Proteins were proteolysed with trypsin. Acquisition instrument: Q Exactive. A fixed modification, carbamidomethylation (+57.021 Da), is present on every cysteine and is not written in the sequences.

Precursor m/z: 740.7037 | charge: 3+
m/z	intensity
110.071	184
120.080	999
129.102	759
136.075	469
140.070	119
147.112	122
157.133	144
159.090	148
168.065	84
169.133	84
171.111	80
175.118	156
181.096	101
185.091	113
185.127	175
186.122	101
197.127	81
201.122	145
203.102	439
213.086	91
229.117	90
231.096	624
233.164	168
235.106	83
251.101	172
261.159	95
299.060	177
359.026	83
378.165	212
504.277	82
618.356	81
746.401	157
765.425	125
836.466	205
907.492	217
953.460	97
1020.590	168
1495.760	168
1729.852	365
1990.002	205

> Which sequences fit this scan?
#1 TEFLSFMNTELAAFTKNQK 0.99

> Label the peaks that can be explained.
[(147.112, "y1+"), (618.356, "y5+"), (765.425, "y6+"), (836.466, "y7+"), (907.492, "y8+"), (1020.590, "y9+"), (1495.760, "y13+"), (1729.852, "y15+"), (1990.002, "y17+"), (231.096, "b2+"), (378.165, "b3+"), (129.102, "y1-H2O+"), (213.086, "b2-H2O+"), (203.102, "a2+"), (157.133, "int(LA-CO)"), (185.127, "int(LA)"), (201.122, "int(LS)"), (233.164, "int(FL-CO)"), (235.106, "int(SF)"), (261.159, "int(FL)"), (120.080, "imm F")]

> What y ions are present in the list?
y1, y5, y6, y7, y8, y9, y13, y15 and y17.

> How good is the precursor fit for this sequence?
Theoretical m/z 740.7050; mass error -1.8 ppm.

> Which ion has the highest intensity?
m/z 120.080 is identified as imm F, representing the immonium ion of phenylalanine.

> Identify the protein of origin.
Protein S100-A11 (S100A11, P31949), residues 37 to 55.